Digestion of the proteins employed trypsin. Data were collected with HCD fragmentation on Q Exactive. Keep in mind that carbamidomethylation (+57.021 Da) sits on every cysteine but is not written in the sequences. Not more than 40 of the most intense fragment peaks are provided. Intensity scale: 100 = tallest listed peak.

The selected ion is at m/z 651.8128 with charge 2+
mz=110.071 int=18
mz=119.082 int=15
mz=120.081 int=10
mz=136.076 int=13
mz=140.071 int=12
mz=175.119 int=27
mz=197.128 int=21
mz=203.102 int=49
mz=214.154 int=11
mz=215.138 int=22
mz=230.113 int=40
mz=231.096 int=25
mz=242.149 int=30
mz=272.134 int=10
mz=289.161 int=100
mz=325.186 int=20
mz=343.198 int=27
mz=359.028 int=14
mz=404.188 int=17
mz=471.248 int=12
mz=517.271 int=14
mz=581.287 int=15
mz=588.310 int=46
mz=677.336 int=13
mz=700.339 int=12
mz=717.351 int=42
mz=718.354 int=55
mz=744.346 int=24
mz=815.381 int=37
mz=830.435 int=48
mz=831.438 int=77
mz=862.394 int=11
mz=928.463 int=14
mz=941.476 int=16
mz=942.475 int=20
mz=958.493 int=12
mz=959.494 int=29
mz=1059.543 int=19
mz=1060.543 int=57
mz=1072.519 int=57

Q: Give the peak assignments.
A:
Imm-Y: 136.076
y1: 175.119
a2: 203.102
b2: 231.096
y4: 581.287
y5: 744.346
y6: 815.381
y7: 928.463
y9: 1072.519

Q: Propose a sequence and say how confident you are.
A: TEGSLAYWGYR 0.99

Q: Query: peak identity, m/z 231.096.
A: That's b2 at m/z 231.096, in other words the first 2 residues (TE), charge 1+.

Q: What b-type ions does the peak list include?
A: b2.